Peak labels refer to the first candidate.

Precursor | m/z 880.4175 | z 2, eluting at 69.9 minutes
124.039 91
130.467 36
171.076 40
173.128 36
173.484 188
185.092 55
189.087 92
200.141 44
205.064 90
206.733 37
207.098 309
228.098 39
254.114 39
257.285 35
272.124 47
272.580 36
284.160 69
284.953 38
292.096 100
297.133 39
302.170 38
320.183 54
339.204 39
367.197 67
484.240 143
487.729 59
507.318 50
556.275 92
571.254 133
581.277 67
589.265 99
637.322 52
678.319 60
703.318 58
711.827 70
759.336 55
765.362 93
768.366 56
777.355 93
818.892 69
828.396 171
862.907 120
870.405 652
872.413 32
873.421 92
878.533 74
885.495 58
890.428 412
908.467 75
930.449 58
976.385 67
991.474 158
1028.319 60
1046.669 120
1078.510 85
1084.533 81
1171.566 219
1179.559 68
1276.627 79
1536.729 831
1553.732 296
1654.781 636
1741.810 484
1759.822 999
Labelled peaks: [(207.098, "y(2) +TS"), (320.183, "y(3) +I"), (581.277, "y(6) +SSS"), (870.405, "y(9) +TST"), (1084.533, "y(11) +TI"), (1171.566, "y(12) +S"), (205.064, "b(2) +GM(ox)"), (292.096, "b(3) +S"), (589.265, "b(6) +PSL"), (890.428, "b(9) +STI"), (991.474, "b(10) +T"), (1078.510, "b(11) +S"), (1179.559, "b(12) +T"), (1553.732, "b(16)"), (1654.781, "b(17) +T"), (189.087, "y(2)-H2O"), (302.170, "y(3)-H2O"), (228.098, "b(3)-CH4SO"), (571.254, "b(6)-H2O"), (759.336, "b(8)-H2O"), (872.413, "b(9)-H2O"), (1759.822, "parent"), (185.092, "internal SP"), (254.114, "internal SPS-H2O"), (272.124, "internal SPS")]
Candidates: {"GM(ox)SPSLSTITSTSSSITS": "99%"}
Mods: oxidation on M2 | Molecular formula: C70H122N18O32S | Calculated monoisotopic mass: 1758.8193 Da | Mass error: +0.6 ppm | Share of listed intensity explained: 55% | Bond coverage: 11 of 17 | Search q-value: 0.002 | Source protein: Segment polarity protein dishevelled homolog DVL-3 (DVL3, Q92997) | Organism: Homo sapiens | Neutral mass: 1758.820 Da

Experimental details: Biological source: Homo sapiens. Sample conditions: run type: fraction series; strain: SK-N-MC expressing HLA-A*02:01; material: cells; health: Ewing sarcoma; treatment: untreated; extract: HLA class I peptides (bb7.2 immunoprecipitation); fraction: 10. Keep in mind that nobody digested this sample with a protease before measuring it. Note that the instrument was Orbitrap Fusion.